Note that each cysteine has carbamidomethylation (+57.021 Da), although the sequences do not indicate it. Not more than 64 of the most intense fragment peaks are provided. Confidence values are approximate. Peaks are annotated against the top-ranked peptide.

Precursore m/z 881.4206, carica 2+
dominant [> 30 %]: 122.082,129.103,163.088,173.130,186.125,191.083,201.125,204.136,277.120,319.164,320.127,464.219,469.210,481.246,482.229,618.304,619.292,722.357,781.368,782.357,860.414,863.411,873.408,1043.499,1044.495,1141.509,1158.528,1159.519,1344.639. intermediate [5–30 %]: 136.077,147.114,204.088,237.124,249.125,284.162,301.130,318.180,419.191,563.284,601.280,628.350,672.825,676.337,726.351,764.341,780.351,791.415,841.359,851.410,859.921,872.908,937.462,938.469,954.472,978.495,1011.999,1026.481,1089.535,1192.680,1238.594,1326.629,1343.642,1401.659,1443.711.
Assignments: y1 (147.114) | y2 (204.136) | y3 (318.180) | y4 (481.246) | y5 (618.304) | y6 (781.368) | y8 (1043.499) | y1-H2O (129.103) | y2-H2O (186.125) | y4-NH3 (464.219) | y5-NH3 (601.280) | y6-NH3 (764.341) | y7-NH3 (863.411) | y8-NH3 (1026.481) | prec-NH3++ (872.908) | immonium Y (136.077) | prec-NH3++ 13C (873.408)
Best candidate: GYEVGNVYVYHYNGK [99%]
Chemical formula: C82H112N20O24
Monoisotopic mass: 1760.8158 Da
Precursor mass error: +6.1 ppm
Protein match: Hemelipoglycoprotein, putative (IscW_ISCW014675, B7QIL0)
Position in protein: 2-16
Organism: Ixodes scapularis
Measured neutral mass: 1760.827 Da

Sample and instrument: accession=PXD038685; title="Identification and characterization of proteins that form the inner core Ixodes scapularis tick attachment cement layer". The study's record names Ixodes scapularis and Oryctolagus cuniculus. Digestion was done with trypsin. The experiment used Q Exactive HF as its mass spectrometer.